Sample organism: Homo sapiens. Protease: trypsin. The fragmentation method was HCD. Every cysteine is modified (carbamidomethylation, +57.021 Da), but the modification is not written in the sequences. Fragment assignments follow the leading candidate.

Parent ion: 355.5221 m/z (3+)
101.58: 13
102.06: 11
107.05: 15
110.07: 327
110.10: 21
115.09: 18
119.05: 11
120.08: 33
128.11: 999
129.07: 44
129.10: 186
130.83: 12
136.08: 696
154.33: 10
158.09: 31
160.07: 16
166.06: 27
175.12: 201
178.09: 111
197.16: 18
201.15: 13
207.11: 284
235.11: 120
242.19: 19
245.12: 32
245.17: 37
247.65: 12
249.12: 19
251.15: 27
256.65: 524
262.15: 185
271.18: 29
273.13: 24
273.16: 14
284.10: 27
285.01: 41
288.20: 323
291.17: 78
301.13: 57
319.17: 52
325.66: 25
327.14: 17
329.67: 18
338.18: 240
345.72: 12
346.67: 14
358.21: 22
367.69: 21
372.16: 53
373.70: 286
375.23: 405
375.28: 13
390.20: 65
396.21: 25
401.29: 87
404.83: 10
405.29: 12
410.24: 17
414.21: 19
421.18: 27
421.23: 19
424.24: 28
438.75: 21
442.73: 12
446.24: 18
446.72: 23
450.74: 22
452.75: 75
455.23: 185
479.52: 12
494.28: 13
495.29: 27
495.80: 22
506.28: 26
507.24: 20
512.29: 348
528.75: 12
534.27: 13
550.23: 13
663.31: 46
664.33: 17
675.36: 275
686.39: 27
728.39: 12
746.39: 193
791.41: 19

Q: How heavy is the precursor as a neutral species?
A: By the relation M = (m/z − 1.00728) × 3, M is 1063.544 Da.

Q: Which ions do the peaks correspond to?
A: 175.12 (y(1) +R), 262.15 (y(2) +S), 375.23 (y(3) +L), 512.29 (y(4) +H), 256.65 (y(4)(2+)), 675.36 (y(5) +Y), 338.18 (y(5)(2+)), 746.39 (y(6) +A), 373.70 (y(6)(2+)), 455.23 (y(7)(2+) +Y), 319.17 (b(2) +(+42.01)-LY), 390.20 (b(3) +A), 158.09 (y(1)-NH3), 245.12 (y(2)-NH3), 358.21 (y(3)-NH3), 494.28 (y(4)-H2O), 247.65 (y(4)-H2O(2+)), 329.67 (y(5)-NH3(2+)), 728.39 (y(6)-H2O), 446.72 (y(7)-NH3(2+)), 128.11 (a(1)), 291.17 (a(2)), 207.11 (internal YA-CO), 235.11 (internal YA), 251.15 (internal HL), 273.13 (internal YH-CO), 301.13 (internal YH), 372.16 (internal AYH), 414.21 (internal YHL), 110.07 (H immonium), 136.08 (Y immonium)

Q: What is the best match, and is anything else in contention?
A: (+42.01)-LYAYHLSR
Probability: 0.99
Close rivals: none close

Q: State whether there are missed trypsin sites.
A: Missed sites: 0.